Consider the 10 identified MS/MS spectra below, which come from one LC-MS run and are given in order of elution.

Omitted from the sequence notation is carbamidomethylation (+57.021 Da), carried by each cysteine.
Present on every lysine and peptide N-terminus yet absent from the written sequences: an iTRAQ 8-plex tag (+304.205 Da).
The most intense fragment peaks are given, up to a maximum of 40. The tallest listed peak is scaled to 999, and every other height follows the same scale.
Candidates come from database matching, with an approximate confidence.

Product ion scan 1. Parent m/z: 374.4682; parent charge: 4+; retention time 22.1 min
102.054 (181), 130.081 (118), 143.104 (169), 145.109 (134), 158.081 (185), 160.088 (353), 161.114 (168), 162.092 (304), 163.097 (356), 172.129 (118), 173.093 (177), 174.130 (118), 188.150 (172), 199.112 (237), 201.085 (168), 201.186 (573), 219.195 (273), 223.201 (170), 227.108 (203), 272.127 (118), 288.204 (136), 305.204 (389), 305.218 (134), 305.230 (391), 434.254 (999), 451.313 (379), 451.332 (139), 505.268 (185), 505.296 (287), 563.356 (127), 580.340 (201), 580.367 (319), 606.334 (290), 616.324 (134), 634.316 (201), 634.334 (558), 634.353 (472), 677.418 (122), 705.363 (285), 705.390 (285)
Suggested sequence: EAEALPEK - near certain, 99%
Matched intensity: 34%
Backbone bonds with an ion: 7 of 7
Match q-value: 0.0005
Order not shown by the fragments: none
Identified fragments:
434.254	b1+
634.334	b3+
451.313	y1+
580.367	y2+
606.334	a3+
505.296	b2+
705.363	b4+
102.054	Imm-E
616.324	b3-H2O+
677.418	y3+

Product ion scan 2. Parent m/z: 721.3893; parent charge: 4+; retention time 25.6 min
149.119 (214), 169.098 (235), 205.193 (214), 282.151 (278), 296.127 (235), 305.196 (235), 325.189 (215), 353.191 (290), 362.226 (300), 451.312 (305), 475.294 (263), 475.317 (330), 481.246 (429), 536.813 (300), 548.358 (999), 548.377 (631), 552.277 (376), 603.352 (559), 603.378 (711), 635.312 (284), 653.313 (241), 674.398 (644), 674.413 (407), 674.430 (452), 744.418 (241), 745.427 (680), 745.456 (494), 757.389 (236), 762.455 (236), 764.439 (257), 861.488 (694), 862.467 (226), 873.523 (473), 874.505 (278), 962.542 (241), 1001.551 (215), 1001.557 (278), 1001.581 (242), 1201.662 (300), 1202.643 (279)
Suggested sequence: GLQAAQQAEPAPPSAQATPSEPK - near certain, 99%
Matched intensity: 38%
Backbone bonds with an ion: 12 of 22
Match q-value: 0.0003
Order not shown by the fragments: G1-L2, A8-E9, P10-A17, S20-E21
Identified fragments:
603.378	b3+
861.488	y5+
548.377	y2+
745.456	b5+
873.523	b6+
674.413	b4+
552.277	int(PPSAQA)
475.317	b2+
451.312	y1+
1201.662	b9+
1001.557	b7+
764.439	y4+
962.542	y6+

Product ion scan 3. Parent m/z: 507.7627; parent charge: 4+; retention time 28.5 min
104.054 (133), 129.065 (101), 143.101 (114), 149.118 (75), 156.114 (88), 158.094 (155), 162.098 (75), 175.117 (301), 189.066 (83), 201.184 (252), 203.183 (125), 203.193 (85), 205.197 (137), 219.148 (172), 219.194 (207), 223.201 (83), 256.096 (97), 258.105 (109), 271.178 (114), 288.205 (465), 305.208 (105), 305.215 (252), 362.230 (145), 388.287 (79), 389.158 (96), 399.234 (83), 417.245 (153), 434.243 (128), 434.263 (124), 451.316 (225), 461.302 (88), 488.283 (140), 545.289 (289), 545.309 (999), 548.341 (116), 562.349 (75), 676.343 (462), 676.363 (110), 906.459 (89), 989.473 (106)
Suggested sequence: DNLSAQRVYEMEIR - very likely, 90%
Matched intensity: 40%
Backbone bonds with an ion: 5 of 13
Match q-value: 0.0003
Order not shown by the fragments: D1-R7, V8-Y9, E10-M11
Identified fragments:
545.309	b7++
288.205	y2+
175.117	y1+
305.215	intact tag
158.094	y1-NH3+
417.245	y3+
104.054	Imm-M
271.178	y2-NH3+
676.363	b9++
399.234	y3-H2O+

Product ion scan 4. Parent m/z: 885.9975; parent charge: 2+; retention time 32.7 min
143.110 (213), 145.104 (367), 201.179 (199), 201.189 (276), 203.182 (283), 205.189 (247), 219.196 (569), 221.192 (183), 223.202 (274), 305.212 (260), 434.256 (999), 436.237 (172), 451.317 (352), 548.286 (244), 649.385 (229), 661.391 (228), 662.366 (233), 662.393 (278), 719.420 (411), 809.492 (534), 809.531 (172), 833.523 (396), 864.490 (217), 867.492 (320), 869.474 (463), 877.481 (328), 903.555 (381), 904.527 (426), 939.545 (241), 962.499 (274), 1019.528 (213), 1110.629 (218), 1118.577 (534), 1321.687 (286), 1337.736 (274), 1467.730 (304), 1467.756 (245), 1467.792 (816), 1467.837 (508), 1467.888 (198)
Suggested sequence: ENIWDGVTTK - near certain, 99%
Matched intensity: 32%
Backbone bonds with an ion: 6 of 9
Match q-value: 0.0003
Order not shown by the fragments: N2-I3, W4-D5
Identified fragments:
434.256	b1+
809.492	y5+
1118.577	b7+
451.317	y1+
877.481	parent-NH3++
962.499	b5+
1337.736	y9+
305.212	intact tag
661.391	b3+
1110.629	y7+
1019.528	b6+

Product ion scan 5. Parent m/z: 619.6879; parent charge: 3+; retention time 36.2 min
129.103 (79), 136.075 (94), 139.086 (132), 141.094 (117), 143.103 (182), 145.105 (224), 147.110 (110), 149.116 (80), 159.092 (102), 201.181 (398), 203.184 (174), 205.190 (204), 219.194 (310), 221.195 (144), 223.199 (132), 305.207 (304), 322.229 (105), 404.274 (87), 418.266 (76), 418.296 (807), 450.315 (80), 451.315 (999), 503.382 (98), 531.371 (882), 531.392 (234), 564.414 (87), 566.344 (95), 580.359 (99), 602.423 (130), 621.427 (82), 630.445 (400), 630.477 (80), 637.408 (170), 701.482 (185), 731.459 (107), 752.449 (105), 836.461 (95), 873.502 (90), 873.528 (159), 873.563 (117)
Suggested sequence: ILVAGDTMDSVK - near certain, 99%
Matched intensity: 47%
Backbone bonds with an ion: 8 of 11
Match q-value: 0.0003
Order not shown by the fragments: G5-D6, T7-M8, S10-V11
Identified fragments:
451.315	y1+
531.371	b2+
418.296	b1+
630.445	b3+
701.482	b4+
637.408	y3+
873.528	b6+
752.449	y4+
503.382	a2+

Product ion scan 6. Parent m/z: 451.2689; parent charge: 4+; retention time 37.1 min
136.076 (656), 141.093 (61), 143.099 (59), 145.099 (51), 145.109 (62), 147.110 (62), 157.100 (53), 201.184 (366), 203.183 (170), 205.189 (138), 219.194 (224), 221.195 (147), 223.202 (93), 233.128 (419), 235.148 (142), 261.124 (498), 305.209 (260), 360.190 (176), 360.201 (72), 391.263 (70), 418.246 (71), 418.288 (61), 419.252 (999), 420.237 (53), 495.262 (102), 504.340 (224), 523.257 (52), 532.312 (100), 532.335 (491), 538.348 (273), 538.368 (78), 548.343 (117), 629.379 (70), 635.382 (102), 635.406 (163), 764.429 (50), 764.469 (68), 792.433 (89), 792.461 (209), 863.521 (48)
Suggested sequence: NLPYVYIPSK - near certain, 99%
Matched intensity: 62%
Backbone bonds with an ion: 5 of 9
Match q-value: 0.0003
Order not shown by the fragments: P3-Y4, V5-I7, S9-K10
Identified fragments:
419.252	b1+
136.076	Imm-Y
261.124	int(PY)
532.335	b2+
233.128	int(PY-CO)
538.348	y2+
305.209	intact tag
504.340	a2+
792.461	b4+
360.190	int(PYV)
635.406	y3+
391.263	a1+

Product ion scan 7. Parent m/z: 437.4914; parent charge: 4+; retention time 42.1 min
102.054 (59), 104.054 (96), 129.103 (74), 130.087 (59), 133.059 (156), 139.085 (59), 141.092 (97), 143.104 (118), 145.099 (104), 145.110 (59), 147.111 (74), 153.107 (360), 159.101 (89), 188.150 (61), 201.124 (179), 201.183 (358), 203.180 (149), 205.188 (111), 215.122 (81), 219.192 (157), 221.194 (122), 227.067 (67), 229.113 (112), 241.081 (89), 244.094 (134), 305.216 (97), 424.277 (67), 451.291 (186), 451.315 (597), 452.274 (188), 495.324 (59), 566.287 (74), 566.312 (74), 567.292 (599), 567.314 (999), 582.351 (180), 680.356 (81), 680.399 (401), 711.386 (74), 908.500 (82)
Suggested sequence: FDILDQEMK - near certain, 99%
Matched intensity: 40%
Backbone bonds with an ion: 7 of 8
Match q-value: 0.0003
Order not shown by the fragments: L4-D5
Identified fragments:
567.314	b2+
451.315	y1+
680.399	b3+
452.274	b1+
582.351	y2+
104.054	Imm-M
908.500	b5+
711.386	y3+
424.277	a1+
102.054	Imm-E

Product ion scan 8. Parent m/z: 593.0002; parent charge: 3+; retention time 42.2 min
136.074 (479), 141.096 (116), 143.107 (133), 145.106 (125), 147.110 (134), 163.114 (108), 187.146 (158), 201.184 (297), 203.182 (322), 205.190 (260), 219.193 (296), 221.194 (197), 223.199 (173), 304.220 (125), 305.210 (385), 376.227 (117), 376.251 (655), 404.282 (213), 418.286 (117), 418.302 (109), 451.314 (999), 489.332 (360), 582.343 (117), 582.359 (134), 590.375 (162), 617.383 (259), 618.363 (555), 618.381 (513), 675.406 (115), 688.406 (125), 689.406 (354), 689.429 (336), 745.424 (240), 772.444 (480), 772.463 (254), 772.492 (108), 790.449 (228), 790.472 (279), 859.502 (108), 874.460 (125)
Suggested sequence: ALEATIEYMK - near certain, 99%
Matched intensity: 50%
Backbone bonds with an ion: 9 of 9
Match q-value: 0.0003
Order not shown by the fragments: none
Identified fragments:
451.314	y1+
376.251	b1+
618.381	b3+
772.444	b5-H2O+
136.074	Imm-Y
305.210	intact tag
489.332	b2+
689.406	b4+
790.472	b5+
745.424	y3+
590.375	a3+
582.359	y2+
874.460	y4+

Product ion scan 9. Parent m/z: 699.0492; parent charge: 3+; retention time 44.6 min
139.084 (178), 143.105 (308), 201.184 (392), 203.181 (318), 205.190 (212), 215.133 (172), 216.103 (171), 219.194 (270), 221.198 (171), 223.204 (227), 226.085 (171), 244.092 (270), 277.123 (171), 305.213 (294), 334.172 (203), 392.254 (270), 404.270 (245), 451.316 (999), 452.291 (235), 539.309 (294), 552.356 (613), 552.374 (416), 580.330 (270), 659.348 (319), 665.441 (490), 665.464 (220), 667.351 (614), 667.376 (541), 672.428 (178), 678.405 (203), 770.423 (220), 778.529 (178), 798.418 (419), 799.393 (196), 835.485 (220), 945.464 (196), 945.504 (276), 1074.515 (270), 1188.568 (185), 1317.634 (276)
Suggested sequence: SFQMFENEIITK - near certain, 99%
Matched intensity: 38%
Backbone bonds with an ion: 10 of 11
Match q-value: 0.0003
Order not shown by the fragments: S1-F2
Identified fragments:
451.316	y1+
667.376	b3+
665.441	y3+
798.418	b4+
552.374	y2+
305.213	intact tag
539.309	b2+
1317.634	b8+
1074.515	b6+
945.464	b5+
1188.568	b7+
778.529	y4+

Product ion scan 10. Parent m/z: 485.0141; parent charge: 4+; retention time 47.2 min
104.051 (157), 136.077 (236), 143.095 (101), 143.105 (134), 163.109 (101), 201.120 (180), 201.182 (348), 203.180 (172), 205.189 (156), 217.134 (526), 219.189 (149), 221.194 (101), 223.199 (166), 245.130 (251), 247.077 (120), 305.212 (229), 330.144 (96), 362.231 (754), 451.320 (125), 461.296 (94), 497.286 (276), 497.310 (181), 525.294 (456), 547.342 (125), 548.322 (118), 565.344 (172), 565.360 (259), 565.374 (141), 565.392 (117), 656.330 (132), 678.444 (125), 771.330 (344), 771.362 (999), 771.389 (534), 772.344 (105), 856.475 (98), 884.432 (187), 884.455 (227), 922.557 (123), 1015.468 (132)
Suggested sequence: GYMDLMPFINK - near certain, 99%
Matched intensity: 53%
Backbone bonds with an ion: 9 of 10
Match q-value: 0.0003
Order not shown by the fragments: P7-F8
Identified fragments:
771.362	b4+
362.231	b1+
217.134	int(LM-CO)
525.294	b2+
565.360	y2+
245.130	int(LM)
136.077	Imm-Y
305.212	intact tag
884.455	b5+
497.310	a2+
104.051	Imm-M
656.330	b3+
451.320	y1+
678.444	y3+
922.557	y5+

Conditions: Sample organism: Felis catus. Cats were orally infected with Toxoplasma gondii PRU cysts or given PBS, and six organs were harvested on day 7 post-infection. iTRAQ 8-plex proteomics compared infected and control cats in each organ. Experimental condition: time: 7 days post-infection. Protein cleavage by trypsin. Analysis was carried out on TripleTOF 5600.